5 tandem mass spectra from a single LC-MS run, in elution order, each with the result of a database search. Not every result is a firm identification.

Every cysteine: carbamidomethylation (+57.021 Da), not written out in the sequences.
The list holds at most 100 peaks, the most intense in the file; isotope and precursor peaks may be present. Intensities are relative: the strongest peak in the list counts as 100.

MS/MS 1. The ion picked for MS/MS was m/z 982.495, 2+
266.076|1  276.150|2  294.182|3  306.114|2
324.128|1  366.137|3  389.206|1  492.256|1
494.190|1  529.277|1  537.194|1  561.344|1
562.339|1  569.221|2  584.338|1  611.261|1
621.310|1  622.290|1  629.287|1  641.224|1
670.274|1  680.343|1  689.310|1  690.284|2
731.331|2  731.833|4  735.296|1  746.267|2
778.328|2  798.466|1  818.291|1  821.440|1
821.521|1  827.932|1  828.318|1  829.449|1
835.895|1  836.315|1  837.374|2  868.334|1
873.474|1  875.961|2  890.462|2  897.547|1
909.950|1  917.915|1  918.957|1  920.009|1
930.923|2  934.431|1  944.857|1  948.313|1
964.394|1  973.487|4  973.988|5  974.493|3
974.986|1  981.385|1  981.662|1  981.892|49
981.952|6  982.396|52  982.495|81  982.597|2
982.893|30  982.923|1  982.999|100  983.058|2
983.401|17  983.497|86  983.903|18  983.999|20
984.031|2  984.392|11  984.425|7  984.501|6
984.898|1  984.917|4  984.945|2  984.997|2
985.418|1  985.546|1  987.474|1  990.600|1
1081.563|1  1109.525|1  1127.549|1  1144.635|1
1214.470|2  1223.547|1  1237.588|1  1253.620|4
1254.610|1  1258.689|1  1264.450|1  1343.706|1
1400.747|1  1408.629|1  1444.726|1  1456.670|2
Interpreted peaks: 982.495 [parent^2] | 973.988 [parent-H2O^2 iso1] | 973.487 [parent-H2O^2] | 294.182 [y2] | 974.493 [parent-H2O^2 iso2] | 837.374 [b8] | 306.114 [b3-H2O] | 934.431 [b9] | 561.344 [y5] | 835.895 [b16^2] | 1444.726 [y13] | 621.310 [b6] | 1343.706 [y12] | 629.287 [b12-NH3^2] | 324.128 [b3]
Call: EGHPVTSEPSRPEPAVFK 90%
Matched intensity: 18%

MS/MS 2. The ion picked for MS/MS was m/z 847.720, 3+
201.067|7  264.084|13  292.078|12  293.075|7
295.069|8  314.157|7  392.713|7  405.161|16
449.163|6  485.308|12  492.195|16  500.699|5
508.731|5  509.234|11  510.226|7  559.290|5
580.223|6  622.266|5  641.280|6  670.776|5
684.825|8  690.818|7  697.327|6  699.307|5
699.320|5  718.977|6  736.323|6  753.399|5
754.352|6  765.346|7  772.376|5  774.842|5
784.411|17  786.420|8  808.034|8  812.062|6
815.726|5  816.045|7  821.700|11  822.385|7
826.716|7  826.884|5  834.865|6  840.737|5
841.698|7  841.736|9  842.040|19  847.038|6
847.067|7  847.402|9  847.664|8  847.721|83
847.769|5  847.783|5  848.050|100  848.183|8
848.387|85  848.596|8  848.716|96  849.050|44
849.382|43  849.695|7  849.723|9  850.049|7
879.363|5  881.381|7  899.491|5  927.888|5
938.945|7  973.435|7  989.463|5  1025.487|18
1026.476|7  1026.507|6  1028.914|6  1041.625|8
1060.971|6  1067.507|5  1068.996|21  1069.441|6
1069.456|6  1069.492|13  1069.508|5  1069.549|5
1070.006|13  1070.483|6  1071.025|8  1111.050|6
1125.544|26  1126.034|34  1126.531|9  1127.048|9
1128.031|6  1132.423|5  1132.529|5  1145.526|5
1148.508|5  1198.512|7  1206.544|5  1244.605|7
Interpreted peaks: 848.050 [parent^3 iso1] | 848.716 [parent^3 iso3] | 848.387 [parent^3 iso2] | 847.721 [parent^3] | 1125.544 [y21^2] | 1068.996 [y20^2] | 842.040 [parent-NH3^3] | 1025.487 [y19^2] | 784.411 [y7] | 492.195 [b4] | 405.161 [b3] | 1069.492 [y20^2 iso1] | 264.084 [a2] | 292.078 [b2] | 485.308 [y4] | 1244.605 [y11] | 392.713 [y7^2] | 1028.914 [b19^2] | 500.699 [b9^2] | 879.363 [b16^2] | 927.888 [b17^2] | 1145.526 [y10]
Call: MCLSANGEHPSLVSCNPSDPLQK 99%
Matched intensity: 49%

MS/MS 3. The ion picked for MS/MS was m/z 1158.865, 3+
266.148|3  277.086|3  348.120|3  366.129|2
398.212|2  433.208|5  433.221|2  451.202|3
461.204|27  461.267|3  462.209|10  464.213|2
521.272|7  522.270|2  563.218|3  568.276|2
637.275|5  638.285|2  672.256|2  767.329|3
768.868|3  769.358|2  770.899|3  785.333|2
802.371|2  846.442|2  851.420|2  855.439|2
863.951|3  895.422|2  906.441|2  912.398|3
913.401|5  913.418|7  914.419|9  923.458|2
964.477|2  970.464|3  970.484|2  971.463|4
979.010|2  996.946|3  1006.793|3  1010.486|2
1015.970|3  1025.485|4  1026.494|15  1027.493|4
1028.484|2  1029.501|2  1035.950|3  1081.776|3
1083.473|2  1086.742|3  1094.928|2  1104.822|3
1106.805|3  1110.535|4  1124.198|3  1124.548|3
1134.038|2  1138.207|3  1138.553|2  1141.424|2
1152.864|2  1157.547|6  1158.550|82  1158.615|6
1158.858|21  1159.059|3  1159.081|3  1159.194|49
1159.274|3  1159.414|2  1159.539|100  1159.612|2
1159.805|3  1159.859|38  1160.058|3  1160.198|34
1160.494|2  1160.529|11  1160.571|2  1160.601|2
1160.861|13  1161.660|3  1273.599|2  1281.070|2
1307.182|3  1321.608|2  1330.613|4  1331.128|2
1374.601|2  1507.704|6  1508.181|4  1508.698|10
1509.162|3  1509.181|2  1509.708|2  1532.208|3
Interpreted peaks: 461.204 [b4] | 462.209 [b4 iso1] | 913.418 [y16-H2O^2] | 1507.704 [y26^2] | 348.120 [b3] | 277.086 [b2] | 770.899 [y13^2] | 923.458 [y8] | 906.441 [y8-NH3] | 1152.864 [parent-H2O^3]
Call: M(ox)EAIPCVVGDEEVWTSDVQYQVSPFNHGHK 60%; something else 40%

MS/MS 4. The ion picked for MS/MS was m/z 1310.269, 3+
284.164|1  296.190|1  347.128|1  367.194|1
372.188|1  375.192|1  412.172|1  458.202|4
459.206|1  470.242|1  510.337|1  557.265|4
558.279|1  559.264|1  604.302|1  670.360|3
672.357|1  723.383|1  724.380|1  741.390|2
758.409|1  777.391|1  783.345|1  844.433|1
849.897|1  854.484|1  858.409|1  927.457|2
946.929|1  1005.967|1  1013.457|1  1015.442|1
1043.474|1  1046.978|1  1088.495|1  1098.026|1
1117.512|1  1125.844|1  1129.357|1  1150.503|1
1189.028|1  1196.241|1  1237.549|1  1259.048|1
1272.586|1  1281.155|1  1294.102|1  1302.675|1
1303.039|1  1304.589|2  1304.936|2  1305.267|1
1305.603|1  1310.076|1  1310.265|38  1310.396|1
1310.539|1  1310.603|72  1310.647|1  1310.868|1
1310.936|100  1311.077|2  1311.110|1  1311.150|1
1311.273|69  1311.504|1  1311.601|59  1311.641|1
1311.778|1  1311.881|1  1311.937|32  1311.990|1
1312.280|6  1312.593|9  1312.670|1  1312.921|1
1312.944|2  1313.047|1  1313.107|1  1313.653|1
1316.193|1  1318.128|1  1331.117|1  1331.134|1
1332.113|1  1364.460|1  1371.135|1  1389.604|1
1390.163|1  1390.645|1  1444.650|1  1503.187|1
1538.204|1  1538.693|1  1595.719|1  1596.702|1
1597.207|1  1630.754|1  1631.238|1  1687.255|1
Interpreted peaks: 1310.936 [parent^3 iso2] | 1310.603 [parent^3 iso1] | 1310.265 [parent^3] | 557.265 [b5] | 458.202 [b4] | 670.360 [b6] | 927.457 [b9] | 741.390 [b7] | 1304.589 [parent-NH3^3] | 1237.549 [y21^2] | 1088.495 [b20^2] | 1390.163 [b25^2] | 470.242 [int PCIV] | 723.383 [b7-H2O] | 459.206 [b4 iso1] | 1150.503 [y10]
Call: SPCIVLADADLDNAVEFAHHGVFYHQGQCCIAASR 90%
Matched intensity: 48%

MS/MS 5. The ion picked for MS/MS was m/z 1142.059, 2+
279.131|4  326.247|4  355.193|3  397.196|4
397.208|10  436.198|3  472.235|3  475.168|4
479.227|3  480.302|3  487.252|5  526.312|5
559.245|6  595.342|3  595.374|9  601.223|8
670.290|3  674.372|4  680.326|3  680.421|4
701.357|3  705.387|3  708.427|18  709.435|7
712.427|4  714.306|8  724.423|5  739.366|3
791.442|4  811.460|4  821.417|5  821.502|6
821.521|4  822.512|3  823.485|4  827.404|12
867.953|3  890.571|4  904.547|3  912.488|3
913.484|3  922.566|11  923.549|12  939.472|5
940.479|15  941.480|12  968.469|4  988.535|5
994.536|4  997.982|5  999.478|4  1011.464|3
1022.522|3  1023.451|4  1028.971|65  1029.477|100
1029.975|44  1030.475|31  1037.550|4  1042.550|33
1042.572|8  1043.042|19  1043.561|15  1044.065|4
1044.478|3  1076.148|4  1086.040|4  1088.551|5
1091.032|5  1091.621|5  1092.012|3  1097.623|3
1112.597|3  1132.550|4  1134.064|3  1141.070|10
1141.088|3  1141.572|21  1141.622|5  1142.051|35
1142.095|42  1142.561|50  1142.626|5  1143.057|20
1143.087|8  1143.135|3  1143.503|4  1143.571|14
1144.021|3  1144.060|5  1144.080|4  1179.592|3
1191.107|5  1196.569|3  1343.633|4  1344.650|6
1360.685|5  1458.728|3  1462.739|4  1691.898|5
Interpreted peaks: 1029.477 [y17^2 iso1] | 1028.971 [y17^2] | 1142.561 [parent^2 iso1] | 1029.975 [y17^2 iso2] | 1142.051 [parent^2] | 1030.475 [y17^2 iso3] | 1143.057 [parent^2 iso2] | 940.479 [b8] | 941.480 [b8 iso1] | 827.404 [b7] | 1343.633 [y11] | 674.372 [y6-CH4SO] | 912.488 [a8] | 1196.569 [y10] | 913.484 [a8 iso1]
Call: LIPEMDQIFTEVEM(ox)TTLEK 60%; something else 40%

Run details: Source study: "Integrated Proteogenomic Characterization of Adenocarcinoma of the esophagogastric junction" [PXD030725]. This one is from Homo sapiens. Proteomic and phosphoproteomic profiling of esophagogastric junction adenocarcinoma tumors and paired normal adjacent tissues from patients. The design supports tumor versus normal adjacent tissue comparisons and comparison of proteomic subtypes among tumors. Sample conditions: material: esophagogastric junction tissue. Peptides were generated by digestion with trypsin. Instrument of acquisition: autoflex.